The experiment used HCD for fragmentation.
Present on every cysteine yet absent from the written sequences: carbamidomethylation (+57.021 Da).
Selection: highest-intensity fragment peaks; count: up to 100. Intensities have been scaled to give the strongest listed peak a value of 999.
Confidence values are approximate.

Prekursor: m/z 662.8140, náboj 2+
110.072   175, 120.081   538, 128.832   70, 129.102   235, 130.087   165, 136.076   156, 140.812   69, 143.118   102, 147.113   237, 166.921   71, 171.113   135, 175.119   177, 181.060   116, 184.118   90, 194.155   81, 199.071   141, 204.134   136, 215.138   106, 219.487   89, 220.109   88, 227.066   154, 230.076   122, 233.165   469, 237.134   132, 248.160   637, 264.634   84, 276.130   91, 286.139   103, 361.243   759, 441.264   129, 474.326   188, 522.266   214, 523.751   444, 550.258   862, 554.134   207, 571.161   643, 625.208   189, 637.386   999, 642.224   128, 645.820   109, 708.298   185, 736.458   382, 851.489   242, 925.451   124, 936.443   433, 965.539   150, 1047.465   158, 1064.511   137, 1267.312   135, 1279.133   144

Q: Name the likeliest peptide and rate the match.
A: EDDNDVYILTK (confidence 99%)

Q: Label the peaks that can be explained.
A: 129.102 -> y1-H2O | 130.087 -> y1-NH3 | 136.076 -> imm. Y | 147.113 -> y1 | 215.138 -> LT internal | 227.066 -> b2-H2O | 230.076 -> DN internal | 248.160 -> y2 | 361.243 -> y3 | 474.326 -> y4 | 571.161 -> b5-H2O | 637.386 -> y5 | 736.458 -> y6 | 851.489 -> y7 | 965.539 -> y8

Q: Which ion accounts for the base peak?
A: The peak at m/z 637.386 belongs to y5, i.e. the last 5 residues (YILTK), charge 1+.

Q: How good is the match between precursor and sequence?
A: Theory gives m/z 662.8170; the error is then -4.5 ppm.

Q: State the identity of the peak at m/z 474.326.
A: For m/z 474.326, the assignment is y4: the last 4 residues (ILTK), charge 1+.